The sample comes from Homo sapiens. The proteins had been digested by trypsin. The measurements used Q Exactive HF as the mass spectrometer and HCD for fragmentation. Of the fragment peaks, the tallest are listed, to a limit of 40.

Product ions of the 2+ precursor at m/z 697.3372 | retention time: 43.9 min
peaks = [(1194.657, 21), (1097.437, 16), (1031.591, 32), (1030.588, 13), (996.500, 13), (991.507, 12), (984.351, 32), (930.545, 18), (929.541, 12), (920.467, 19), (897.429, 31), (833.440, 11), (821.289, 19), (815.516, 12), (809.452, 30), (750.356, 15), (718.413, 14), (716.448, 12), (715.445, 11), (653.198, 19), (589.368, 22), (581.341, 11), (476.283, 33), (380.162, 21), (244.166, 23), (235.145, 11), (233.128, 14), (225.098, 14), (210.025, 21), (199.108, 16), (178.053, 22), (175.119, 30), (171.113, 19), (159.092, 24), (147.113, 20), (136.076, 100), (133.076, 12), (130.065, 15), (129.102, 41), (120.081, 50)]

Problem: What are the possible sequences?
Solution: FSYVFYLSCHK (confident)

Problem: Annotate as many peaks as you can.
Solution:
- imm. F, 120.081
- y1-H2O, 129.102
- imm. Y, 136.076
- y1, 147.113
- b3-H2O, 380.162
- y6, 750.356
- y7, 897.429
- b7, 920.467
- y8, 996.500

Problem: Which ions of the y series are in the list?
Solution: y1, y6, y7 and y8.

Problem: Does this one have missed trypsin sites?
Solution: None present.